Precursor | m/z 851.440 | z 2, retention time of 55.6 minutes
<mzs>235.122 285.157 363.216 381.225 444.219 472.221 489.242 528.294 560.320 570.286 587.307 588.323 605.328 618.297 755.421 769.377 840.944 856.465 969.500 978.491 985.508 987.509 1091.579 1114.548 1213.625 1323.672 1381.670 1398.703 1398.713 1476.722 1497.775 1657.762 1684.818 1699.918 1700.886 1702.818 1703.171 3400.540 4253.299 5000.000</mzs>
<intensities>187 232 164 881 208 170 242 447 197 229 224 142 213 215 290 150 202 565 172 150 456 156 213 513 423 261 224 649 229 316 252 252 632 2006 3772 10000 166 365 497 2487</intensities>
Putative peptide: GFVGQVEETNLFPHK
Certainty: 99%
Other contenders: nothing close
Formula: C78H116N20O23
Theoretical neutral mass: 1700.8522 Da
Cleavages seen: 9 of 14
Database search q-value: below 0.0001
Neutral mass: 1700.865 Da
Fragment matches: 381.225 [y3] | 528.294 [y4] | 755.421 [y6] | 856.465 [y7] | 985.508 [y8] | 1114.548 [y9] | 1213.625 [y10] | 1398.703 [y12] | 1497.775 [y13] | 489.242 [b5] | 588.323 [b6] | 363.216 [y3-H2O] | 1323.672 [y11-H2O] | 1381.670 [y12-NH3] | 472.221 [b5-NH3] | 769.377 [b14-H2O++] | 560.320 [a6]

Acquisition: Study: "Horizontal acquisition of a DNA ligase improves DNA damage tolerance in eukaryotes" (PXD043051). Sample: Adineta vaga. Sample details: material: whole animal soluble protein extract. The enzyme used for digestion was trypsin. The measurements were made on timsTOF Pro.